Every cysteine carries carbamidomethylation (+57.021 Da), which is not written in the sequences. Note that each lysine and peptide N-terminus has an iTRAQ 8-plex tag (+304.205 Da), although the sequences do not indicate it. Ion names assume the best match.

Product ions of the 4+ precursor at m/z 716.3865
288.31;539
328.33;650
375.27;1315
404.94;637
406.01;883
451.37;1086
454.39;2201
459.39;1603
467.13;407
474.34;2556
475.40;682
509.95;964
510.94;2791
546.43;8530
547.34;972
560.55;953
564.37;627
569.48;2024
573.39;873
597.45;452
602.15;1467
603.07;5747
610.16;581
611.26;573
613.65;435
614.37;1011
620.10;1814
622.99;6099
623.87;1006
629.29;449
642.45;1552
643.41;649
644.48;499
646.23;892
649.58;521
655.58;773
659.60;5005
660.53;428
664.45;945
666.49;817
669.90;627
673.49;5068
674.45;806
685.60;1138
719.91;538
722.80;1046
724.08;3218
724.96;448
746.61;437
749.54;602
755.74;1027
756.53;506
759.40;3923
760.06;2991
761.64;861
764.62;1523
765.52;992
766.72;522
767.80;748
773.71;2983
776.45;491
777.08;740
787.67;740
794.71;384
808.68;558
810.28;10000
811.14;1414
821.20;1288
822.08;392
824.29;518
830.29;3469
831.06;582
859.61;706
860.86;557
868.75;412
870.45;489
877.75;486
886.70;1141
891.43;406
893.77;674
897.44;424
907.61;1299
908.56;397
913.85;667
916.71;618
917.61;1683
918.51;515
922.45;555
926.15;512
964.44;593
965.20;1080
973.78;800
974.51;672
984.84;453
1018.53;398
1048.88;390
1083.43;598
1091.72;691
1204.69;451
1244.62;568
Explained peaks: 288.31 y(2)+ +LR; 375.27 y(3)+ +S; 474.34 y(4)+ +V; 573.39 y(5)+ +V; 917.61 y(8)+ +P[Oxidation]AC; 459.39 y(8)++; 1018.53 y(9)+ +T; 509.95 y(9)++; 622.99 y(11)++ +PE; 673.49 y(12)++ +T; 773.71 y(14)++ +EA; 830.29 y(15)++ +L; 886.70 y(16)++ +L; 907.61 b(6)+; 1091.72 b(8)+ +LA; 546.43 b(8)++; 1204.69 b(9)+ +L; 603.07 b(9)++; 659.60 b(10)++ +L; 724.08 b(11)++ +E; 759.40 b(12)++ +A; 810.28 b(13)++ +T; 664.45 y(12)-H2O++; 764.62 y(14)-H2O++; 821.20 y(15)-H2O++; 475.40 y(4)+ isotope; 908.56 b(6)+ isotope; 918.51 y(8)+ isotope
Proposed sequence: M[Oxidation]GVEAVLALLEATPETP[Oxidation]ACVVSLR
Posterior probability: 70%

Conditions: The specimen is from Rattus rattus. Experimental condition: material: INS-1E insulinoma cells; strain: INS-1E. Proteins were proteolysed with trypsin. Instrument and fragmentation method: LTQ Orbitrap Velos, CID. The fragment scans are low resolution (about ±0.5 m/z).